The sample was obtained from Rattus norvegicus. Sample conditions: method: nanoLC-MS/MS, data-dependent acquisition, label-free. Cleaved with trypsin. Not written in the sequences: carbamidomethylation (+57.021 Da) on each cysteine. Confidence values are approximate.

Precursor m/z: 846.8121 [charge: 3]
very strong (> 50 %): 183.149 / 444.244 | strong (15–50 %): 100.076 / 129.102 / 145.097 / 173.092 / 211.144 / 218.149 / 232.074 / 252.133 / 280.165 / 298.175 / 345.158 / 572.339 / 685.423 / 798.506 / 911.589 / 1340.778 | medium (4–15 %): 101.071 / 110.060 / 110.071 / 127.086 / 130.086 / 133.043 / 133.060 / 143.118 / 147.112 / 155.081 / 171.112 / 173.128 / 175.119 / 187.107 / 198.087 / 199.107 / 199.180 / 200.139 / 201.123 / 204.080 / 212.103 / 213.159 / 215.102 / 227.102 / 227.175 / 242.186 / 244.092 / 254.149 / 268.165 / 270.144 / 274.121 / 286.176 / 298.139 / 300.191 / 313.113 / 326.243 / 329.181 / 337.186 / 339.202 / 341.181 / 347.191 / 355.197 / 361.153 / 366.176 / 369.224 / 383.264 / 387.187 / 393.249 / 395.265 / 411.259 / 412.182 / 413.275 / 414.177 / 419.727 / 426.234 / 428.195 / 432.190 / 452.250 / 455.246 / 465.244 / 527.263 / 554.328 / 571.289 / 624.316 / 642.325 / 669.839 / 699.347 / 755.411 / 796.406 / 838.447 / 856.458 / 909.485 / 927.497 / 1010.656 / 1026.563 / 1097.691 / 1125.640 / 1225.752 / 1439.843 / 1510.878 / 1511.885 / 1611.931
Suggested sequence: ATPLSLCALTAVDQSVLLLKPEAK
Match probability: 99%
Other possibilities: none
Modified residues: only the fixed ones | Calculated mass: 2537.4139 Da | Bond coverage: 17 of 23 | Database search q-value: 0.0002 | Residues whose order the peaks leave open: A1-T2, L4-L9
Matched peaks:
immonium Q 101.071
y1-H2O 129.102
y1-NH3 130.086
immonium C(cam) 133.043
a2 145.097
y1 147.112
b2-H2O 155.081
b2 173.092
y2-H2O 200.139
y2-NH3 201.123
y2 218.149
b3-H2O 252.133
int. ALT-H2O 268.165
b3 270.144
int. PLS-H2O 280.165
int. ALT 286.176
int. PEA 298.139
int. PLS 298.175
int. SVL 300.191
int. VLL 326.243
y3-H2O 329.181
int. KPE-H2O 337.186
int. LCA 345.158
y3 347.191
int. KPE 355.197
int. SLC 361.153
int. TAVD 387.187
int. PLSL 411.259
int. SVLL 413.275
y4-H2O 426.234
int. SLCA 432.190
y4 444.244
b5-H2O 452.250
y5-H2O 554.328
int. PLSLC 571.289
y5 572.339
int. PLSLCA 642.325
y6 685.423
b8-H2O 796.406
y7 798.506
b9-H2O 909.485
y8 911.589
b9 927.497
y9 1010.656
y19-NH3++ 1026.563
y10 1097.691
y11 1225.752
y12 1340.778
y13 1439.843
y14 1510.878
y14 13C 1511.885
y15 1611.931